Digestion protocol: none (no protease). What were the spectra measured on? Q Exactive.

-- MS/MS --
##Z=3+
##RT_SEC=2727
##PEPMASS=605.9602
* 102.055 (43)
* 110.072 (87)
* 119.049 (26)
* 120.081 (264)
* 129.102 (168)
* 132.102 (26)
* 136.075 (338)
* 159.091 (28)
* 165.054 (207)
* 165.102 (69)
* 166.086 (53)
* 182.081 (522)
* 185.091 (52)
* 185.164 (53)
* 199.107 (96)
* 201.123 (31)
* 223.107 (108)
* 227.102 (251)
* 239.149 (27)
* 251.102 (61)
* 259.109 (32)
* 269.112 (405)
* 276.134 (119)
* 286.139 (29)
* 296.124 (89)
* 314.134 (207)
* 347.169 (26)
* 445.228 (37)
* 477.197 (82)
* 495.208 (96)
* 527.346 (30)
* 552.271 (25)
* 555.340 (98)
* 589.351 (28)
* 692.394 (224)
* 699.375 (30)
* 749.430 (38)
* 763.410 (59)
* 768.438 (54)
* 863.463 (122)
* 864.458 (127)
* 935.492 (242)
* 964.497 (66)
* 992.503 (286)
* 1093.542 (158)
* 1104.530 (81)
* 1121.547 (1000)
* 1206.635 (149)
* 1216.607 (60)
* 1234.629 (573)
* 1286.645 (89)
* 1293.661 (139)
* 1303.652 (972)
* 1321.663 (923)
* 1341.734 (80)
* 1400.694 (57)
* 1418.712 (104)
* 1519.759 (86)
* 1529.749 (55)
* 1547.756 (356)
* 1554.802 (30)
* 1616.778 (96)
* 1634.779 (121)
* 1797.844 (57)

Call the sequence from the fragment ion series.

Neutral mass 1814.859 Da (precursor m/z 605.9602, 3+).

y series, C-terminal residue first, counted from water plus a proton (19.018):
y1 182.081: +163.063 = Y
y2 269.112: +87.031 = S
y4 495.208: +226.096 = a mass that would fit E + P
Interval from the last y ion to the full peptide (MH+): 1320.66 = a gap of unknown composition

Reading from the N-terminal end, the b series starts at a proton (1.007):
b? 555.340: +554.333 = a gap of unknown composition
b? 692.394: +137.054 = H
b? 863.463: +171.069 = a mass that would fit G + N
b? 992.503: +129.040 = E
b? 1121.547: +129.044 = E
b? 1234.629: +113.082 = L/I
b? 1321.663: +87.034 = S
b? 1418.712: +97.049 = P
b? 1547.756: +129.044 = E
b? 1634.779: +87.023 = S
From the last b ion to the whole peptide (MH+, less water): 163.08 = Y

These singly charged ions give only part of the sequence: (554.333 Da)H(171.069 Da)EELSPESY. L stands for leucine or isoleucine, which have the same mass.

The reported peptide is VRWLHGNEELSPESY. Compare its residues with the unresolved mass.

- VRWL: calculated 554.333, observed 554.333
- GN: calculated 171.064, observed 171.069
Its calculated mass is 1814.859 Da, and the precursor gives 1814.859.

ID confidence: high, 99%
Peak assignments: 1121.55 b9 | 1303.65 b11-H2O | 1321.66 b11 | 1234.63 b10 | 182.08 y1 | 269.11 y2 | 1547.76 b13 | 136.08 imm Y | 992.50 b8 | 120.08 b2-NH3 2+ | 227.10 internal-PE | 692.39 b5 | 314.13 internal-SPE | 1206.64 a10 | 1293.66 a11 | 863.46 b7 | 1634.78 b14 | 1418.71 b12 | 555.34 b4 | 495.21 y4 | 199.11 internal-PE-CO | 1616.78 b14-H2O | 296.12 internal-SPE-H2O | 110.07 imm H | 1519.76 a13 | 477.20 y4-H2O | 251.10 y2-H2O | 1400.69 b12-H2O | 1529.75 b13-H2O | 185.09 internal-SP | 102.06 imm E | 201.12 internal-LS | 527.35 a4 | 159.09 imm W | 239.15 b2-NH3 | 552.27 b9-H2O 2+